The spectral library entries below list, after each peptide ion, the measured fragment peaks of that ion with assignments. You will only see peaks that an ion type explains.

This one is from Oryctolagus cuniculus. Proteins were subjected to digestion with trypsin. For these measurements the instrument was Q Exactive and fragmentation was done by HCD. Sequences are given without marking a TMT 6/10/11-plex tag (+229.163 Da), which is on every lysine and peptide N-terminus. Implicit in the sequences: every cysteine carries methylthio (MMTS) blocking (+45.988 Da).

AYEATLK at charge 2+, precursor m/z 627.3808
136.0757[72] Imm-Y|230.1702[1000] whole tag|265.1181[14] internal-YE-CO|273.2122[244] a1|284.1242[18] internal-EAT-H2O|293.1130[37] internal-YE
301.2072[426] b1|302.1339[17] internal-EAT|364.1498[23] internal-YEA|376.2755[344] y1|436.2757[87] a2|464.2706[183] b2
489.3600[158] y2|565.3178[89] a3|590.4075[138] y3|593.3132[289] b3|618.3721[29] precursor-H2O++|636.3564[53] a4
643.4290[14] y4-H2O|661.4447[175] y4|664.3509[180] b4|737.4022[42] a5|747.3866[43] b5-H2O|765.3981[183] b5
772.4809[16] y5-H2O|790.4863[97] y5|850.4890[21] a6|860.4701[44] b6-H2O|878.4849[76] b6|953.5507[123] y6
Confidence: confident, 99%

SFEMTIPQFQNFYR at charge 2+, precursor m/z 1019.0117
120.0809[282] Imm-F|136.0756[144] Imm-Y|158.0917[127] y1-NH3|175.1187[441] y1|226.1184[377] internal-PQ|230.1700[1000] whole tag
276.1342[150] internal-QF|289.2065[356] a1|317.2012[360] b1|373.1857[166] internal-PQF|390.1751[160] internal-FQN|436.2768[131] a2
464.2696[186] b2|565.3170[131] a3|593.3127[771] b3|724.3491[236] b4|807.3888[247] b5-H2O|825.3989[752] b5
938.4830[273] b6|1099.5326[721] y8
Confidence: confident, 99%

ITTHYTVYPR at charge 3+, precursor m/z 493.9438
110.0715[1000] Imm-H|112.0872[17] Imm-R-NH3|136.0756[365] Imm-Y|158.0922[29] y1-NH3|173.1285[26] internal-TV-CO|175.1187[74] y1
201.1229[26] internal-TV|230.1699[87] whole tag|237.1232[15] internal-YT-CO|247.1073[28] internal-YT-H2O|255.1447[193] y2-NH3|265.1178[21] internal-YT
272.1713[73] y2|273.1333[15] internal-HY-CO|301.1285[17] internal-HY|315.2589[43] a1|332.7014[16] b4-H2O++|341.7076[46] b4++
343.2538[80] b1|346.1758[29] y8+++|416.3075[10] a2|418.2079[57] y3-NH3|426.2903[20] b2-H2O|435.2350[52] y3
444.3014[138] b2|464.7574[23] b6-H2O++|473.7621[14] b6++|517.3538[61] a3|527.3385[108] b3-H2O|534.3024[68] y4
545.3488[227] b3|635.3503[164] y5|654.4120[31] a4|682.4071[35] b4|780.4041[22] y6-H2O|798.4130[111] y6
Confidence: confident, 99%

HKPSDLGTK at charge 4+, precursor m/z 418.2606
110.0716[254] Imm-H|157.0968[46] internal-PS-CO|159.0762[44] internal-GT|167.0813[42] internal-PS-H2O|184.1180[147] b1++|185.0920[50] internal-PS
230.1607[34] y2-H2O++|230.1700[895] whole tag|258.6703[175] y3-H2O++|274.5175[30] b3+++|282.1078[128] internal-PSD-H2O|300.1188[161] internal-PSD
339.2338[54] a1|341.8709[110] b5+++|359.2502[27] y1-NH3|362.7467[973] b2++|367.2292[195] b1|376.2753[583] y1
454.7892[105] b4++|459.3116[47] y2-H2O|477.3231[223] y2|503.2967[25] b5-H2O++|512.3028[1000] b5++|516.3341[230] y3-H2O
534.3444[317] y3|597.3562[23] b7++|597.8553[30] b7++ iso1|657.3749[28] internal-KPSD
Confidence: confident, 99%

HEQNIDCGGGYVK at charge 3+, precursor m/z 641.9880
102.0555[181] Imm-E|110.0714[232] Imm-H|136.0757[465] Imm-Y|230.1704[557] whole tag|312.6685[521] b3++|339.2348[270] a1
361.1762[382] b4-NH3++|367.2296[554] b1|369.6908[569] b4++|376.2758[1000] y1|475.2345[142] b6-NH3++|475.3443[603] y2
496.2708[360] b2|624.3295[269] b3|638.4023[176] y3|738.3720[365] b4|752.4523[221] y5
Confidence: confident, 99%